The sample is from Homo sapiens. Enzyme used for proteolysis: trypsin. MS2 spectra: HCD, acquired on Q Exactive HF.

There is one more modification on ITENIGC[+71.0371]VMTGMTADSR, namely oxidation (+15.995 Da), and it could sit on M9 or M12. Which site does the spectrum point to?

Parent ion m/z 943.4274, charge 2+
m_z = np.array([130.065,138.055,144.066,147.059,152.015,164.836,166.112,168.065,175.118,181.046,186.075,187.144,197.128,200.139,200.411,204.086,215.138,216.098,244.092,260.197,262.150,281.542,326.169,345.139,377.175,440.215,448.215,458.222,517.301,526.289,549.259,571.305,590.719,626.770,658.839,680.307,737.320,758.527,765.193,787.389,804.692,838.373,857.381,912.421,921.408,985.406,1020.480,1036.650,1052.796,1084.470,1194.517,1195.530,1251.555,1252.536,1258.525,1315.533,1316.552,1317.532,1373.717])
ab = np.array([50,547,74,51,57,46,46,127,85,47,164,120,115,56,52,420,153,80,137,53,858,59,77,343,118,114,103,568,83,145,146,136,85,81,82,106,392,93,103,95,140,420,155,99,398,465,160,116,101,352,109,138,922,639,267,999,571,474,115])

y(6) at 680.307, y(7) at 737.320 and y(8) at 838.373 can be explained by M9 but not by M12. M9 is the modified position, so the peptide reads ITENIGC[+71.0371]VM[+15.9949]TGMTADSR.

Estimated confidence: 99%
Ion assignments:
y(1): 175.118
y(2): 262.150
y(3): 377.175
y(4): 448.215
y(5): 549.259
y(6): 680.307
y(7): 737.320
y(8): 838.373
y(9): 985.406
y(10): 1084.470
y(11): 1258.525
y(12): 1315.533
b(2): 215.138
b(4): 458.222
b(5): 571.305
y(9)-CH4SO: 921.408
y(11)-CH4SO: 1194.517
b(2)-H2O: 197.128
b(3)-H2O: 326.169
b(4)-H2O: 440.215
a(2): 187.144
int(EN-CO): 216.098
int(EN): 244.092
int(TEN): 345.139
y(11)-CH4SO iso1: 1195.530